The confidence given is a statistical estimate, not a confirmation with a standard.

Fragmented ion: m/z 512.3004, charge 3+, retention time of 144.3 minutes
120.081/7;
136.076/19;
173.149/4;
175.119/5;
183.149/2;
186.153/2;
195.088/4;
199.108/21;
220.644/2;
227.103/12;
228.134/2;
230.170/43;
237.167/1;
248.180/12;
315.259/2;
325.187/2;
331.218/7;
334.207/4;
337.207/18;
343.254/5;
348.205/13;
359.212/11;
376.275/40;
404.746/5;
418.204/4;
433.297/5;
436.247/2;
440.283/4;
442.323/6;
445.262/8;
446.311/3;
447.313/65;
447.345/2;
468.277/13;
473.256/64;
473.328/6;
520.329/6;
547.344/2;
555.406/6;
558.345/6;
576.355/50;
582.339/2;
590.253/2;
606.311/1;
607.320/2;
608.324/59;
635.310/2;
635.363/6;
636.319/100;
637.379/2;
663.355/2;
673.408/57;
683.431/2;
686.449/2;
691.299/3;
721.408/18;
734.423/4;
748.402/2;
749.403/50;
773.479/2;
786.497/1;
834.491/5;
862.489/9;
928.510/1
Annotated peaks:
136.076: imm. Y
199.108: internal PE-CO
227.103: internal PE
230.170: whole tag
331.218: a1
337.207: y4^2+
359.212: b1
376.275: y1
445.262: a2
447.313: y2
473.256: b2
558.345: y3-H2O
576.355: y3
608.324: a3
636.319: b3
673.408: y4
721.408: a4
749.403: b4
786.497: y5
834.491: a5
862.489: b5
Best hit: [+229.1629]-ENYLLPEAK[+229.1629]
Confidence: 0.99
Monoisotopic mass: 1533.8808 Da; Error: -1.0 ppm; Explained intensity: 80%; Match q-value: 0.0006; Protein match: Complement factor H-related protein 5 (CFHR5, Q9BXR6); Protein's organism: Homo sapiens; Observed mass: 1533.879 Da

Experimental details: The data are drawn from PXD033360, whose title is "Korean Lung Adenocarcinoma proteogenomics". The sample derives from Homo sapiens. Sample details: material: lung tissue; clinical group: never-smoker lung adenocarcinoma without EGFR or ALK alteration; extract: tryptic peptides, high-pH reversed-phase fraction, global proteome; fraction: 14. Digestion enzyme: trypsin. The measurements used Q Exactive as the mass spectrometer and HCD for fragmentation.